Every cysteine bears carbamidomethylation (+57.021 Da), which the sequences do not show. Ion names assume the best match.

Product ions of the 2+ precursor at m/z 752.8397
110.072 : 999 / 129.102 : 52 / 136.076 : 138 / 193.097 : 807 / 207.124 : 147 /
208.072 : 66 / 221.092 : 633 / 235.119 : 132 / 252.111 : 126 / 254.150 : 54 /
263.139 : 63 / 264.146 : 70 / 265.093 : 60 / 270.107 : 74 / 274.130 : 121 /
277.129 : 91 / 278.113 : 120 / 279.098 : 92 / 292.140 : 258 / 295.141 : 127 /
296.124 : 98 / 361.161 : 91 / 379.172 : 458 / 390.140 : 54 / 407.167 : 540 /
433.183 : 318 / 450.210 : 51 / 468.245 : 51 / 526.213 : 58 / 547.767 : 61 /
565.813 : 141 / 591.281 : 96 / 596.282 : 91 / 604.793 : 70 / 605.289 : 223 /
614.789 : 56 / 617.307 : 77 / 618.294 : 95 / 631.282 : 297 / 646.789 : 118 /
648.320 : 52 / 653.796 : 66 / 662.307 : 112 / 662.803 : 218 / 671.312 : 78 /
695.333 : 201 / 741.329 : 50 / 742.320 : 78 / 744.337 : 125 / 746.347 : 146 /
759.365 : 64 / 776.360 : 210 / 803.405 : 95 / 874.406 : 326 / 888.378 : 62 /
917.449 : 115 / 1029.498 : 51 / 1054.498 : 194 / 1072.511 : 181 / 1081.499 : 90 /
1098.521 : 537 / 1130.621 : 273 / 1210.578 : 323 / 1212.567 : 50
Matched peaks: {"y2 +NY": 296.124, "y3 +H": 433.183, "y5 +PT": 631.282, "y7 +EQ": 888.378, "y9 +PI": 1098.521, "y10++ +H": 618.294, "y12++ +GP": 695.333, "b3 +DGP": 270.107, "b4 +H": 407.167, "b6 +PI": 617.307, "b7 +E": 746.347, "b8 +Q": 874.406, "b10 +PT": 1072.511, "b11++ +H": 605.289, "b12++ +N": 662.307, "y2-H2O": 278.113, "y2-NH3": 279.098, "y6-H2O": 741.329, "y6-NH3": 742.320, "y9-NH3": 1081.499, "b10-H2O": 1054.498, "b11-H2O++": 596.282, "b12-NH3++": 653.796, "a4": 379.172, "p-NH3++": 744.337, "PH-CO internal": 207.124, "PH internal": 235.119, "HN internal": 252.111, "GPH internal": 292.140, "PTHN internal": 450.210, "PIEQ internal": 468.245, "imm. H": 110.072, "imm. Y": 136.076}
Proposed peptide: DGPHPIEQPTHNY [0.90]
Modified residues: none; Chemical formula: C66H93N19O22; Monoisotopic mass: 1503.6743 Da; Mass error: -6.2 ppm; Backbone bonds with an ion: 9 of 12; Order not fixed by the main ion series: G2-P3, P5-I6, P9-T10

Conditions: Peptides were generated by digestion with trypsin. Spectra were acquired by HCD fragmentation; the instrument was Q Exactive.